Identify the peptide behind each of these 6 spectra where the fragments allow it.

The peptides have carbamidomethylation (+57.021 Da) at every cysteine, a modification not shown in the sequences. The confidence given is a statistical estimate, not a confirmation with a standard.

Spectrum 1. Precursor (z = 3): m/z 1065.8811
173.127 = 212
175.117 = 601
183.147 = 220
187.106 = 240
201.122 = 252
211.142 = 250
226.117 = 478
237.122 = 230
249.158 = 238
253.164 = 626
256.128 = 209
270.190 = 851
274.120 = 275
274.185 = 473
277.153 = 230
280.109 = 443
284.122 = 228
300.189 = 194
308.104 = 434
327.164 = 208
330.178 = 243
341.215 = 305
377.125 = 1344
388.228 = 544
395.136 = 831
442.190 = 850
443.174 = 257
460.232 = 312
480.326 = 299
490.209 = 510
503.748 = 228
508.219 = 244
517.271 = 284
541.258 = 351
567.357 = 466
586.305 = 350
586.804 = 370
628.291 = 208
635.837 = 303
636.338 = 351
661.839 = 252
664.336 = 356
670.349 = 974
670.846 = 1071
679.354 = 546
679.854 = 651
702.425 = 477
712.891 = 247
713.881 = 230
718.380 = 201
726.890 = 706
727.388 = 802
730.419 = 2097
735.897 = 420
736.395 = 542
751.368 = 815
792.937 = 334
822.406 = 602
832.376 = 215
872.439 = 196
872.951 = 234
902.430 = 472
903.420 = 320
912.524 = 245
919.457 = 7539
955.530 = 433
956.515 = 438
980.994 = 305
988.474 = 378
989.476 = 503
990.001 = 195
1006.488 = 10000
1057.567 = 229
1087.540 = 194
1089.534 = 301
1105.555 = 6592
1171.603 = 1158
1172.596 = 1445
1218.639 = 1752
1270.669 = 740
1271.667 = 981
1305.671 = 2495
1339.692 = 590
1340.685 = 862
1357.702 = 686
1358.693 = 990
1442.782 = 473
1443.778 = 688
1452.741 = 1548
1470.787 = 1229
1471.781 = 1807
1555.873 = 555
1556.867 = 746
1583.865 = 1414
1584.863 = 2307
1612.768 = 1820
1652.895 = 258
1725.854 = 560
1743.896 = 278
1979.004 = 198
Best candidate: LRPLSYPQTDVSLICFSLVSPASFENVR (prob. 0.75)
Fragment annotation: 175.117: y1, 274.185: y2, 388.228: y3, 517.271: y4, 664.336: y5, 751.368: y6, 822.406: y7, 919.457: y8, 460.232: y8^2, 1006.488: y9, 503.748: y9^2, 1105.555: y10, 1218.639: y11, 1305.671: y12, 1452.741: y13, 1612.768: y14, 1725.854: y15, 270.190: b2, 480.326: b4, 567.357: b5, 730.419: b6, 955.530: b8, 1171.603: b10, 586.305: b10^2, 1270.669: b11, 635.837: b11^2, 1357.702: b12, 679.354: b12^2, 1470.787: b13, 735.897: b13^2, 1583.865: b14, 1743.896: b15, 902.430: y8-NH3, 988.474: y9-H2O, 1087.540: y10-H2O, 253.164: b2-NH3, 1339.692: b12-H2O, 1340.685: b12-NH3, 670.349: b12-H2O^2, 670.846: b12-NH3^2, 726.890: b13-H2O^2, 727.388: b13-NH3^2, 980.994: b17-NH3^2, 702.425: a6, 1442.782: a13, 1555.873: a14, 173.127: LS-CO internal, 183.147: PL-CO internal, 187.106: VS internal, 201.122: LS internal, 211.142: PL internal, 226.117: PQ internal, 256.128: SPA internal, 274.120: IC internal, 280.109: CF-CO internal, 300.189: VSL internal, 308.104: CF internal, 327.164: PQT internal, 377.125: CFS-H2O internal, 395.136: CFS internal, 442.190: PQTD internal, 508.219: ICFS internal, 541.258: PQTDV internal, 628.291: PQTDVS internal, 586.804: b10^2+i, 636.338: b11^2+i, 679.854: b12^2+i, 736.395: b13^2+i, 1271.667: b11+i, 1443.778: a13+i, 1471.781: b13+i, 1556.867: a14+i, 1584.863: b14+i

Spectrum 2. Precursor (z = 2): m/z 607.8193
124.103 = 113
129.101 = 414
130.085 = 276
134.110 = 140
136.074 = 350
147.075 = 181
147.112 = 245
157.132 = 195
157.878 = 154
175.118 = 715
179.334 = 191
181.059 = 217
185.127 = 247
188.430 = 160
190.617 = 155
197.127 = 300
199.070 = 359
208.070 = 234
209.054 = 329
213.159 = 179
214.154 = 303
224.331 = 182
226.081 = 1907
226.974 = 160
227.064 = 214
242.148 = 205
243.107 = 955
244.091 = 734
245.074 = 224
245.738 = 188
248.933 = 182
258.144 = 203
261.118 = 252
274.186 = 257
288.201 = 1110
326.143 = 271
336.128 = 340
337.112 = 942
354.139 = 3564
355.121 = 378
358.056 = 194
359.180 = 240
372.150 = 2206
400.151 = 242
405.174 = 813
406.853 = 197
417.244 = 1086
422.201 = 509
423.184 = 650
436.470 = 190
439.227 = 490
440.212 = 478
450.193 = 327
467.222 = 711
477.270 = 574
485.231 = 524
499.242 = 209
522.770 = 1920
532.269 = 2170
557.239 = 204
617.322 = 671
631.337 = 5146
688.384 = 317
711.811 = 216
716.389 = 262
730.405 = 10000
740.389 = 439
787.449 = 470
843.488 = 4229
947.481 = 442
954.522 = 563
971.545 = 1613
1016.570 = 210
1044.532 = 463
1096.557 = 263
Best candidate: Q[+0.9840]NQIVVDEIR (prob. 0.95)
Elemental formula: C51H87N15O19 | Theoretical neutral mass: 1213.6303 Da
Fragment annotation: 175.118: y1, 288.201: y2, 417.244: y3, 532.269: y4, 631.337: y5, 730.405: y6, 843.488: y7, 971.545: y8, 244.091: b2, 372.150: b3, 485.231: b4, 954.522: y8-NH3, 477.270: y8-H2O^2, 226.081: b2-H2O, 227.064: b2-NH3, 354.139: b3-H2O, 355.121: b3-NH3, 467.222: b4-H2O, 213.159: IV internal, 214.154: QI-CO internal, 242.148: QI internal, 243.107: NQ internal, 245.074: DE internal

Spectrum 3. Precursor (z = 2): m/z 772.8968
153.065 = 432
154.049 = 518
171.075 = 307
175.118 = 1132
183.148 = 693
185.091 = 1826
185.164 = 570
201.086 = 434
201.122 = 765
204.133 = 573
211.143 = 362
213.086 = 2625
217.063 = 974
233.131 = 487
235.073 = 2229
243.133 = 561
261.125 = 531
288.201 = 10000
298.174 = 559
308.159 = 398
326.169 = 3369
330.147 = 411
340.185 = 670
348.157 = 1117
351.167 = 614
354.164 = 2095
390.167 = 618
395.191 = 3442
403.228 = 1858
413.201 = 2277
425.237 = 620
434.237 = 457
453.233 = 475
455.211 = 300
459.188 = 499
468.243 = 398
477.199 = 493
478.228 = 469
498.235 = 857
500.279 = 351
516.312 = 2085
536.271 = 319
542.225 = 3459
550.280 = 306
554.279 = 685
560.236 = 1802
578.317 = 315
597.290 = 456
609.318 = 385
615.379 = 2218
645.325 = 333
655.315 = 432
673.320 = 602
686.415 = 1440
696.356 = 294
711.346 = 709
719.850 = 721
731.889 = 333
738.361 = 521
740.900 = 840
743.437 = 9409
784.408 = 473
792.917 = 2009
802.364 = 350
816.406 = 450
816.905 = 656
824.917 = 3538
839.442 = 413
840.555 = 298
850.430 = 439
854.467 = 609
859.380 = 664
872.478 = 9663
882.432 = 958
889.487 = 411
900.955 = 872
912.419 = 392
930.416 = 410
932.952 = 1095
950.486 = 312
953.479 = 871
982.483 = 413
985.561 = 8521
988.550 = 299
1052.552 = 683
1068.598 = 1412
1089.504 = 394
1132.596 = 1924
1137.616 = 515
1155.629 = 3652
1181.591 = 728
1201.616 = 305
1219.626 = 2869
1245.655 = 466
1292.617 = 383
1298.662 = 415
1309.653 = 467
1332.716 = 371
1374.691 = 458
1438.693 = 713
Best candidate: AEIS[+27.9949]MLEGAVLDIR (prob. 0.60); alternatively [+27.9949]-AEISMLEGAVLDIR (prob. 0.15)
These differ only in where the modification sits.
Fragment annotation, assuming the first: 175.118: y1, 288.201: y2, 403.228: y3, 516.312: y4, 615.379: y5, 686.415: y6, 743.437: y7, 872.478: y8, 985.561: y9, 201.086: b2, 560.236: b5, 673.320: b6, 802.364: b7, 859.380: b8, 930.416: b9, 854.467: y8-H2O, 542.225: b5-H2O, 645.325: a6, 243.133: EI internal

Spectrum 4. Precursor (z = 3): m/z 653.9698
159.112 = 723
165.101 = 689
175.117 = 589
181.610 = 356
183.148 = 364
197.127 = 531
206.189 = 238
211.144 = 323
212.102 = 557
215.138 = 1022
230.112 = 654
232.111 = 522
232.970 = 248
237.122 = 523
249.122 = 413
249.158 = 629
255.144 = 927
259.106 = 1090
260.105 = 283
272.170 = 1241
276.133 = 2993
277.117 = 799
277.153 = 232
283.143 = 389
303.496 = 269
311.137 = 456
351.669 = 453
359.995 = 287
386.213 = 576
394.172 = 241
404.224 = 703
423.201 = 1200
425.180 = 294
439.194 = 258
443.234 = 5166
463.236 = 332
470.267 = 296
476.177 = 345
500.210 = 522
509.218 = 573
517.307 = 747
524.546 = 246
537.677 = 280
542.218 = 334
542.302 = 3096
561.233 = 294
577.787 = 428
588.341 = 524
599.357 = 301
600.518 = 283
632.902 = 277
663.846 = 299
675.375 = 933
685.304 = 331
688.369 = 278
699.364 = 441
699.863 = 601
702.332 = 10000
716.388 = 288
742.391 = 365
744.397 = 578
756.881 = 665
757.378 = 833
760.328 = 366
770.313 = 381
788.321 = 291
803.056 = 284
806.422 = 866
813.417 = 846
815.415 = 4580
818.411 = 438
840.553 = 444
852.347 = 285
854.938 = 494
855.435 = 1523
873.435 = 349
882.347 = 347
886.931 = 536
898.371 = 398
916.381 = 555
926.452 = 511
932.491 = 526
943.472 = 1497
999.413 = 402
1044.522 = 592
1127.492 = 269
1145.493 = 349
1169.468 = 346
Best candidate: FQFYN[+0.9840]SQTQICVGNPR (prob. 0.85); alternatively FQFYNSQ[+0.9840]TQICVGNPR (prob. 0.10)
These differ only in where the modification sits.
Elemental formula: C86H126N24O27S | Theoretical neutral mass: 1958.8945 Da
Fragment annotation, assuming the first: 175.117: y1, 272.170: y2, 386.213: y3, 443.234: y4, 542.302: y5, 702.332: y6, 351.669: y6^2, 815.415: y7, 943.472: y8, 1044.522: y9, 276.133: b2, 423.201: b3, 788.321: b6, 916.381: b7, 1145.493: b9, 255.144: y2-NH3, 685.304: y6-NH3, 926.452: y8-NH3, 577.787: y10-H2O^2, 259.106: b2-NH3, 770.313: b6-H2O, 898.371: b7-H2O, 999.413: b8-H2O, 760.328: a6, 212.102: NP internal, 230.112: QT internal, 232.111: CV-CO internal, 260.105: CV internal, 283.143: FY-CO internal, 311.137: FY internal, 439.194: QFY internal

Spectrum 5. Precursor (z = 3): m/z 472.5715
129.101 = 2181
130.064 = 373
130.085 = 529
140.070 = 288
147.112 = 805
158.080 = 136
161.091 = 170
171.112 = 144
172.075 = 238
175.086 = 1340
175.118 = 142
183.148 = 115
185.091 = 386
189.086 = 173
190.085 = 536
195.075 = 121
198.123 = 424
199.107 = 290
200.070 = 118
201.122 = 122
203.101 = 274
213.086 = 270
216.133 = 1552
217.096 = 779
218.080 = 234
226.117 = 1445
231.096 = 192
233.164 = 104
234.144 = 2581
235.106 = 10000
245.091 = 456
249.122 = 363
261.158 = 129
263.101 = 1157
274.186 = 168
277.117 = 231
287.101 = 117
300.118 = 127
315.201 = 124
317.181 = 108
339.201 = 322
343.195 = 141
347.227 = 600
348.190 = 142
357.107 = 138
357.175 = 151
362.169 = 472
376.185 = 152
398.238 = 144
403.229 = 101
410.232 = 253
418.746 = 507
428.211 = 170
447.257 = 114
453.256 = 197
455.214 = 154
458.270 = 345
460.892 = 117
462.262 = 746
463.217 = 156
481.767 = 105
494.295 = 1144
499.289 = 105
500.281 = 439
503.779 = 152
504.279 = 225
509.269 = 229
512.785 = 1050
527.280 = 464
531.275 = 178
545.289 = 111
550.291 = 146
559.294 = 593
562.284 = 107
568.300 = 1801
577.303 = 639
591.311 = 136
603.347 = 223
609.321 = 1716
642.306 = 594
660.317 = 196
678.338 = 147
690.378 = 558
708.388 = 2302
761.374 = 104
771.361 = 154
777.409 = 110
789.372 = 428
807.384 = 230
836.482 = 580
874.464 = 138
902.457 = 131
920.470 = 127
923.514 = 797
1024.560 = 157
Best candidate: DFETSKVDFLSK (prob. 0.75)
Fragment annotation: 147.112: y1, 234.144: y2, 347.227: y3, 494.295: y4, 609.321: y5, 708.388: y6, 836.482: y7, 418.746: y7^2, 923.514: y8, 462.262: y8^2, 1024.560: y9, 512.785: y9^2, 577.303: y10^2, 263.101: b2, 807.384: b7, 129.101: y1-H2O, 130.085: y1-NH3, 216.133: y2-H2O, 591.311: y5-H2O, 690.378: y6-H2O, 410.232: y7-NH3^2, 453.256: y8-H2O^2, 503.779: y9-H2O^2, 568.300: y10-H2O^2, 245.091: b2-H2O, 789.372: b7-H2O, 235.106: a2, 161.091: TS-CO internal, 189.086: TS internal, 201.122: LS internal, 203.101: ET-CO internal, 213.086: ET-H2O internal, 231.096: ET internal, 233.164: FL-CO internal, 249.122: FE-CO internal, 261.158: FL internal, 277.117: FE internal, 315.201: SKV internal, 317.181: TSK internal, 343.195: KVD internal, 348.190: FLS internal, 362.169: VDF internal, 376.185: DFL internal, 463.217: DFLS internal

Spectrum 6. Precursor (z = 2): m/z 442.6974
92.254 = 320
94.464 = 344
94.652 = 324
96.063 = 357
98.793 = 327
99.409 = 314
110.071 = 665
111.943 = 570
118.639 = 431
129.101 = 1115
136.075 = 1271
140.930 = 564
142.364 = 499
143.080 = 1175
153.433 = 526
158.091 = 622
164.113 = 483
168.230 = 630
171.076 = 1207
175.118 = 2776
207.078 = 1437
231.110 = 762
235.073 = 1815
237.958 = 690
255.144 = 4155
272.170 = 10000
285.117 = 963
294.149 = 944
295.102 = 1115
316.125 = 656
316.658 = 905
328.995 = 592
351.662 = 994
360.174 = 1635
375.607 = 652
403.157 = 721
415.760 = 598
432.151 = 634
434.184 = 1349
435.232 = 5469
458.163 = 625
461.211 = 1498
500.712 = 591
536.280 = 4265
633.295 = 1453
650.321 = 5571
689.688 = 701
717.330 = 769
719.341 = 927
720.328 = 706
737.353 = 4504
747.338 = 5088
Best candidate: M[+15.9949]SNTYPR (prob. 0.99)
Elemental formula: C36H57N11O13S | Theoretical neutral mass: 883.3858 Da
Fragment annotation: 175.118: y1, 272.170: y2, 435.232: y3, 536.280: y4, 650.321: y5, 737.353: y6, 235.073: b2, 158.091: y1-NH3, 255.144: y2-NH3, 633.295: y5-NH3, 316.658: y5-H2O^2, 719.341: y6-H2O, 720.328: y6-NH3, 360.174: y6-H2O^2, 171.076: b2-CH4SO, 285.117: b3-CH4SO, 432.151: b4-H2O, 207.078: a2, 434.184: p-NH3^2, 136.075: imm(Y)

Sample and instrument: Taxon: Mus musculus. The proteins underwent trypsin digestion. Instrument used: Orbitrap Fusion Lumos. Fragmentation used: HCD.